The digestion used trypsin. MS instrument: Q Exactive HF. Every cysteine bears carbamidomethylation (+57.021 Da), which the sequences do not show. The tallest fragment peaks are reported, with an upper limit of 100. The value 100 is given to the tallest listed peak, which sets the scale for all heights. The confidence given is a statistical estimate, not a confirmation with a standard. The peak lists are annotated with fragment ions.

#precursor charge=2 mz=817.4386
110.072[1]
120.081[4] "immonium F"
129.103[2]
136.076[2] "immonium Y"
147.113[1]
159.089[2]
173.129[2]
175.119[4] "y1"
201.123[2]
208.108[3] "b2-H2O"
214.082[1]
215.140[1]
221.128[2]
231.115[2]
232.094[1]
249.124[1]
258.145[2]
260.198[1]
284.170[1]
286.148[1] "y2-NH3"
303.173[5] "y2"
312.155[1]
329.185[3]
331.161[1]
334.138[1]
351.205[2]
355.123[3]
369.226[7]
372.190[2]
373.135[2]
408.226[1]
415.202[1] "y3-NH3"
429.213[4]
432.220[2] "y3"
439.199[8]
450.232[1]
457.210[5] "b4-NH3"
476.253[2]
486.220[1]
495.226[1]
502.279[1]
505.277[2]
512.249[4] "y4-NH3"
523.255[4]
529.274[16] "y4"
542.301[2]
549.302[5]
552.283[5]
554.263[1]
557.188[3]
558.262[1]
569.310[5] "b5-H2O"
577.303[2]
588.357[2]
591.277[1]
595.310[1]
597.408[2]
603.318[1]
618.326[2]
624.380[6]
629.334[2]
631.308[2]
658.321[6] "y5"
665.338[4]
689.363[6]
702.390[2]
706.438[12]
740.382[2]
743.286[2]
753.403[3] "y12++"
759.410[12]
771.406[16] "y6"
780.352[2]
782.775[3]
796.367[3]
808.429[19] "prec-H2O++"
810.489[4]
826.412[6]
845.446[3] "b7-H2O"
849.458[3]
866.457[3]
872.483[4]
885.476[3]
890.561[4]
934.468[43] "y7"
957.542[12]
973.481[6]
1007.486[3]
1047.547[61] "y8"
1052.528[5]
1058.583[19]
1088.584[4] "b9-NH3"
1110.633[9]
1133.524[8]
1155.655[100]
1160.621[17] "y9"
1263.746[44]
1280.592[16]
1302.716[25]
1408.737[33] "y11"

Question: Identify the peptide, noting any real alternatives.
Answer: QPFTILYLEPEQR (confident, 99%)
Likely also present: SSGVFPTFSVAAIPPR (2+), giving b3 232.09, b4 331.16, y3 369.23, y6 624.38, y8 810.49, y11 1155.66, y12 1302.72